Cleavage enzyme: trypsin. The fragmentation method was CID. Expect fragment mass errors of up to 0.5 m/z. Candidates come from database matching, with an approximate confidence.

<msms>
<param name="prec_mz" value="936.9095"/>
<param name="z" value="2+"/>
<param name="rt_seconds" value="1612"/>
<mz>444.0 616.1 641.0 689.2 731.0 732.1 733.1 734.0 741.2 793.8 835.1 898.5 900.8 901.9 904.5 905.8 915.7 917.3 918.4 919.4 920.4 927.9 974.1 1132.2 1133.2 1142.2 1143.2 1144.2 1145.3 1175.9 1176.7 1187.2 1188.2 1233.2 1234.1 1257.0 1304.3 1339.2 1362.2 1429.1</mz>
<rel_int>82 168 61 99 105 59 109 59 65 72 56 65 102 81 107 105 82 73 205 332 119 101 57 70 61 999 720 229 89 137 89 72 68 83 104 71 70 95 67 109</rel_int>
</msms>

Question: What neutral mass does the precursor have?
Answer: Applying (m/z − 1.00728) × 2 yields 1871.804 Da.

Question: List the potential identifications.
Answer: GQTSHETTGGWDTAPDGR
ID confidence: 0.99
Next best: none

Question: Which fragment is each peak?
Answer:
444.0 y4
616.1 y6
731.0 y7
917.3 y8
974.1 y9
1132.2 y11
1233.2 y12
1362.2 y13
793.8 y15++
1142.2 b11
1257.0 b12
1429.1 b14
835.1 y16-H2O++
927.9 prec-H2O++
732.1 y7 13C
1133.2 y11 13C
1143.2 b11 13C